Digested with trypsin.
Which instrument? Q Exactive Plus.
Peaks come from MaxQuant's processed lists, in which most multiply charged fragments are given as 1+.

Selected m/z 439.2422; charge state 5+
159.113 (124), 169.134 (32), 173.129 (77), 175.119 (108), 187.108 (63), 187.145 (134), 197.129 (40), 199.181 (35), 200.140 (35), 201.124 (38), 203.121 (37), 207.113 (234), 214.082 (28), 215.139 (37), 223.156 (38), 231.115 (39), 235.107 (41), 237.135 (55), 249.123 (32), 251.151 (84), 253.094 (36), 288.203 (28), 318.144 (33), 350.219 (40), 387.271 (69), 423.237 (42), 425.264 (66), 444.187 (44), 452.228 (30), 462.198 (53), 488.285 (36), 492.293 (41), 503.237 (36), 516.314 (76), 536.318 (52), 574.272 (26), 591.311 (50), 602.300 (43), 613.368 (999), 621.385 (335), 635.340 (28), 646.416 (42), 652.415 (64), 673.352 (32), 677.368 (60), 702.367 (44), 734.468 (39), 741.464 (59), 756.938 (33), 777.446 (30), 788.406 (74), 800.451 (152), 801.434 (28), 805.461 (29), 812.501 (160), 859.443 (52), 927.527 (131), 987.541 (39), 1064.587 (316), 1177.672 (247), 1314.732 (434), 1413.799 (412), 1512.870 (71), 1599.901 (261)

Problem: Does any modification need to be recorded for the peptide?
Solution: The answer is no.

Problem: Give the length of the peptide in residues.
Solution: The peptide has 20 residues.

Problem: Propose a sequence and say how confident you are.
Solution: {"GSSFTLSVVHLHDAKPEVIR": "99%"}

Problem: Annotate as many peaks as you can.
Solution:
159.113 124 SV-CO internal
169.134 32 unassigned
173.129 77 LS-CO internal
175.119 108 y1
187.108 63 SV internal
187.145 134 TL-CO internal
197.129 40 TL-H2O internal
199.181 35 unassigned
200.140 35 AK internal
201.124 38 LS internal
203.121 37 unassigned
207.113 234 SF-CO internal
214.082 28 b3-H2O
215.139 37 TL internal
223.156 38 HL-CO internal
231.115 39 FT-H2O internal
235.107 41 SF internal
237.135 55 VH internal
249.123 32 FT internal
251.151 84 HL internal
253.094 36 HD internal
288.203 28 y2
318.144 33 unassigned
350.219 40 VHL internal
387.271 69 y3
423.237 42 SVVH internal
425.264 66 unassigned
444.187 44 unassigned
452.228 30 HDAK internal
462.198 53 b5-H2O
488.285 36 unassigned
492.293 41 unassigned
503.237 36 HLHD internal
516.314 76 y4
536.318 52 unassigned
574.272 26 unassigned
591.311 50 unassigned
602.300 43 unassigned
613.368 999 y5
621.385 335 unassigned
635.340 28 unassigned
646.416 42 unassigned
652.415 64 unassigned
673.352 32 unassigned
677.368 60 unassigned
702.367 44 unassigned
734.468 39 unassigned
741.464 59 y6
756.938 33 y13++
777.446 30 unassigned
788.406 74 unassigned
800.451 152 y14++
801.434 28 unassigned
805.461 29 unassigned
812.501 160 y7
859.443 52 unassigned
927.527 131 y8
987.541 39 unassigned
1064.587 316 y9
1177.672 247 y10
1314.732 434 y11
1413.799 412 y12
1512.870 71 y13
1599.901 261 y14

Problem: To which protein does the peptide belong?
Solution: Probable septum site-determining protein MinC (minC, A0A4V2IFL7), residues 10 to 29.